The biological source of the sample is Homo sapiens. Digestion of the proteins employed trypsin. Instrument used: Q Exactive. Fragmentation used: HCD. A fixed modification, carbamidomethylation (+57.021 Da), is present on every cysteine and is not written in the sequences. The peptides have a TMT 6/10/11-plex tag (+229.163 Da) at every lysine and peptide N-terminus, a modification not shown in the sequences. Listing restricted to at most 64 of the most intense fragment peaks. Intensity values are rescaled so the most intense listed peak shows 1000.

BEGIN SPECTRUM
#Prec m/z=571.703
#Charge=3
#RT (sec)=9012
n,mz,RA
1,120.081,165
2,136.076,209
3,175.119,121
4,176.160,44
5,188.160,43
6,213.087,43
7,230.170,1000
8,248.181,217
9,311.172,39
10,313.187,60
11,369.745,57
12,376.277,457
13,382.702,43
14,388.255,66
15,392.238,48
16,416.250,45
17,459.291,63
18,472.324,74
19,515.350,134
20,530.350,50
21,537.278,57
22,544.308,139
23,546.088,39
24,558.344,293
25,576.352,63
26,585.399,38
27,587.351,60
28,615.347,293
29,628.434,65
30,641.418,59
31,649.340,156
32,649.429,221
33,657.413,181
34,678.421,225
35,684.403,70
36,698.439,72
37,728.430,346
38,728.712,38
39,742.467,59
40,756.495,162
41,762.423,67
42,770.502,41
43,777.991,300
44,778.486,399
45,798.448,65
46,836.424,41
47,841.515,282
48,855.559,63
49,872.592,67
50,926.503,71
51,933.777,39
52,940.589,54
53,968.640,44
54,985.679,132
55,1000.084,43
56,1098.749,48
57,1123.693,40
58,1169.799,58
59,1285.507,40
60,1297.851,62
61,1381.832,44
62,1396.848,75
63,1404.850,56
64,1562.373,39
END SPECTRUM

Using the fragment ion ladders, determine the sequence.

The precursor ion (m/z 571.703, charge 3+) has a neutral mass of 1712.087 Da.

From a start of water plus a proton (19.018), the y ions read from the C-terminal end:
y1 376.277: +357.259 = K(+229.16)
y(n) 872.592: +496.315 = residues not identified by this step
y(n) 985.679: +113.087 = L/I
y(n) 1098.749: +113.070 = L/I
y(n) 1169.799: +71.050 = A
y(n) 1297.851: +128.052 = Q
MH+ minus the last y ion: 415.24 = W with the terminal +229.16

b series, read from the N-terminus, beginning at a proton (1.007):
b1 416.250: +415.243 = W with the terminal +229.16
b2 544.308: +128.058 = Q
b3 615.347: +71.039 = A
b4 728.430: +113.083 = L/I
b5 841.515: +113.085 = L/I
b6 940.589: +99.074 = V

Given the precursor mass, the b ion at 940.589 and the y ion at 376.277 break bonds that are 397.24 apart: residues not identified by this step

That gives WQALLV[gap 397.24]K; these steps do not settle the rest. Read L as L or I.

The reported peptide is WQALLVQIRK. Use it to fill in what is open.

397.24: QIR, 397.244 by calculation
Peptide mass: 1712.087 Da (calculated).

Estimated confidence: 99%
Explained peaks: {"376.28": "y1", "872.59": "y5", "985.68": "y6", "1098.75": "y7", "1169.80": "y8", "585.40": "y8(2+)", "1297.85": "y9", "649.43": "y9(2+)", "416.25": "b1", "544.31": "b2", "615.35": "b3", "728.43": "b4", "841.52": "b5", "940.59": "b6", "515.35": "y2-NH3", "628.43": "y3-NH3", "756.50": "y4-NH3", "855.56": "y5-NH3", "968.64": "y6-NH3", "388.26": "a1", "587.35": "a3", "313.19": "int QAL", "230.17": "intact tag"}